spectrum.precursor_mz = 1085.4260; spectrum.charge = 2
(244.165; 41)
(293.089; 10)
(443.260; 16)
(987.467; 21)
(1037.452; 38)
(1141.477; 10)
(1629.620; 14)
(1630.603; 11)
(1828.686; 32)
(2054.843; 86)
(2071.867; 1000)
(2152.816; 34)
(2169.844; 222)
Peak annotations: 244.165 [y2], 443.260 [y4], 1141.477 [b10-H3PO4], 1629.620 [b14-H3PO4], 1828.686 [b16-H3PO4], 2169.844 [precursor]
Plausible peptides: {"NS[Phospho]AEREVEEDEEDDQAPK": "60%", "something else": "40%"}

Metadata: The sample was taken from Exaiptasia diaphana. The protein sample was treated with trypsin for digestion. The software merged each recognised isotope cluster into one peak at charge 1.